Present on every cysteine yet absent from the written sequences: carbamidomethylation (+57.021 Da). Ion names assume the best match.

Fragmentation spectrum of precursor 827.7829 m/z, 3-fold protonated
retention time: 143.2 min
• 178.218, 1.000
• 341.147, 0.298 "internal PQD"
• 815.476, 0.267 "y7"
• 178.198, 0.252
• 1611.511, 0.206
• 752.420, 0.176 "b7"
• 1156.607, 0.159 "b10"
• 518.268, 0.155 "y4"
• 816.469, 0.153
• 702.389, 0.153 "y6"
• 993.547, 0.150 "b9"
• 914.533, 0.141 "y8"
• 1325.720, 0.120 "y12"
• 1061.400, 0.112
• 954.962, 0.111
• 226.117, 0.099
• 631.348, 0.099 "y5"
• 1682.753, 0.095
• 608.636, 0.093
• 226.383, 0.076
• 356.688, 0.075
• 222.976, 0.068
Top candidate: PLLVDVDLQYPQDAVLALTQNR
How sure: 90%
Also possible: nothing close
Mods: none
Elemental formula: C111H181N29O35
Theoretical neutral mass: 2480.3275 Da
Precursor mass error: -0.2 ppm
Share of listed intensity explained: 42%
Backbone bonds with an ion: 8 of 21
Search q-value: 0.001
Stretches of unproven order: P1-D7, L8-Q9, P11-A14, T19-R22

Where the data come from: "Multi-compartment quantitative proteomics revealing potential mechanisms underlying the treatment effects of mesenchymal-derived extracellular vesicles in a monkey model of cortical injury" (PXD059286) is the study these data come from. Sample: Macaca mulatta. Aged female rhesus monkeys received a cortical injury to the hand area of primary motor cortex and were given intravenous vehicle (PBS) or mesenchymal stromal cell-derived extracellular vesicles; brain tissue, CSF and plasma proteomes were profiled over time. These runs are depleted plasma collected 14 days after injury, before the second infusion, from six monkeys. Sample details: material: depleted plasma; health: cortical injury of primary motor cortex; time: 14 days after injury (before second infusion). Peptides were generated by digestion with trypsin. Instrument used: Orbitrap Fusion Lumos. Fragmentation used: HCD.